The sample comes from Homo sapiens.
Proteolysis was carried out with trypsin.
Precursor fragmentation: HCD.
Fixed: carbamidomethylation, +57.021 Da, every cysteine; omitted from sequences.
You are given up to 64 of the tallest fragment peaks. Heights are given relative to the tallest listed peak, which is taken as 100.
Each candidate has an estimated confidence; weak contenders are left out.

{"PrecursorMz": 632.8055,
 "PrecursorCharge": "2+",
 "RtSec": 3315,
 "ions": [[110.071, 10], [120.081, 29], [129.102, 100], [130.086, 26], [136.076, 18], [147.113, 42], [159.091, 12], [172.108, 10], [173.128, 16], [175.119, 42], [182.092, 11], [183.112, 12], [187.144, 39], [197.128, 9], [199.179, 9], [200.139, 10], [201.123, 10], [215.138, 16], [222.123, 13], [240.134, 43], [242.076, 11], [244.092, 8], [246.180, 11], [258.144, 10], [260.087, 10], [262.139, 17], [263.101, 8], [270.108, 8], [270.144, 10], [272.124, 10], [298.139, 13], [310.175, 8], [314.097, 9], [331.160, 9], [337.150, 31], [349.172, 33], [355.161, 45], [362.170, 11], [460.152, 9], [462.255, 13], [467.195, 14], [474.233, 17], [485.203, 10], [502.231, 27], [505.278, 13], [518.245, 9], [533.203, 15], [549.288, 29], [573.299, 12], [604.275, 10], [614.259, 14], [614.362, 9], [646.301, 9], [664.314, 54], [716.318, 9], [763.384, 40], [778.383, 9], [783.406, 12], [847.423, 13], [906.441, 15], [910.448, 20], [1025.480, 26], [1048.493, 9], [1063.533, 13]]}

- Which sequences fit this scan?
  [-17.0265]-QKDFVDSLSDK
Probability: 99%

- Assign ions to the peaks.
  y1: 147.113
y2: 262.139
y3: 349.172
y4: 462.255
y5: 549.288
y6: 664.314
y7: 763.384
y8: 910.448
y9: 1025.480
b2: 240.134
b3: 355.161
b4: 502.231
b6: 716.318
y1-H2O: 129.102
y1-NH3: 130.086
y3-H2O: 331.160
y6-H2O: 646.301
b2-H2O: 222.123
b3-H2O: 337.150
b4-NH3: 485.203
a4: 474.233
int(SL-CO): 173.128
int(SL-H2O): 183.112
int(SL): 201.123
int(DF): 263.101
int(DFV): 362.170
Imm-F: 120.081

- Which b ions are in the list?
  b2, b3, b4 and b6.